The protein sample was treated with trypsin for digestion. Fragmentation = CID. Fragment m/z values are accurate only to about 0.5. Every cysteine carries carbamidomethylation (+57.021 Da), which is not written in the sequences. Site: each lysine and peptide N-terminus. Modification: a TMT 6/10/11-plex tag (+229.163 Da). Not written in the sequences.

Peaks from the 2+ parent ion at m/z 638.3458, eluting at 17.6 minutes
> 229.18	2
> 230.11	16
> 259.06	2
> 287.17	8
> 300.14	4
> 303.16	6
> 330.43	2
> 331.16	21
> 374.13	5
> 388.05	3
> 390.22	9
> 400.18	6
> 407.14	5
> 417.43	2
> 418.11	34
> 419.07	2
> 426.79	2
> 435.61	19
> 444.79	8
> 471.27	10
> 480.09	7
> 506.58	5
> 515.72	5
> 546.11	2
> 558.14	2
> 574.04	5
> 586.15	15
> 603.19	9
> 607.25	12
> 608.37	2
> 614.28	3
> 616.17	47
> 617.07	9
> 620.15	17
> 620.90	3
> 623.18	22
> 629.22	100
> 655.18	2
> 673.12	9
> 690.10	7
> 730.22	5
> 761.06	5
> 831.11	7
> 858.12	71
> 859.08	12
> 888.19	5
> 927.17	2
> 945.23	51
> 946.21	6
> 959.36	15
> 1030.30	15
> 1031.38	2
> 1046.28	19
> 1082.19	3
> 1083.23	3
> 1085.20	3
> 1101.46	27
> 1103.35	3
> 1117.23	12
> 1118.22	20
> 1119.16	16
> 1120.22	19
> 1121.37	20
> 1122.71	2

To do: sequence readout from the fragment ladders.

From precursor m/z 638.3458 and charge 2+, the neutral mass comes to 1274.677 Da.

y-ion ladder, read starting at the C-terminus, from H2O plus a proton (19.018):
y 388.05: +369.03 = residues not identified by this step
y 546.11: +158.06 = maybe A + S, or G + T; order not shown
y 603.19: +57.08 = G
y 690.10: +86.91 = S
y 858.12: +168.02 = maybe A + P; order not shown
y 945.23: +87.11 = S
Last y ion to whole peptide (MH+): 330.45 = T with the terminal +229.16

b series, read from the N-terminus, beginning at a proton (1.007):
b1 331.16: +330.15 = T with the terminal +229.16
b2 418.11: +86.95 = S
b4 586.15: +168.04 = maybe A + P; order not shown
b5 673.12: +86.97 = S
b6 730.22: +57.10 = G
b8 888.19: +157.97 = maybe A + S, or G + T; order not shown
b9 959.36: +71.17 = A
b10 1030.30: +70.94 = A
b11 1101.46: +71.16 = A
Last b ion to MH+ minus water: 156.21 = R

These steps get as far as TS<168.04>SG<157.97>AAAR, leaving the gaps open.

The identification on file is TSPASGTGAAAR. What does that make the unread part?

168.04 Da is PA, whose residues add up to 168.090.
157.97 Da is TG, whose residues add up to 158.069.
Peptide mass: 1274.678 Da (calculated).

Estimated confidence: 99%
Peak annotations: 388.05 [y4], 546.11 [y6], 603.19 [y7], 690.10 [y8], 858.12 [y10], 945.23 [y11], 331.16 [b1], 418.11 [b2], 586.15 [b4], 673.12 [b5], 730.22 [b6], 888.19 [b8], 959.36 [b9], 1030.30 [b10], 1101.46 [b11], 300.14 [y3-NH3], 400.18 [b2-H2O], 655.18 [b5-H2O], 303.16 [a1], 390.22 [a2], 629.22 [prec-H2O(2+)], 419.07 [b2 M+1], 859.08 [y10 M+1], 946.21 [y11 M+1], 1031.38 [b10 M+1]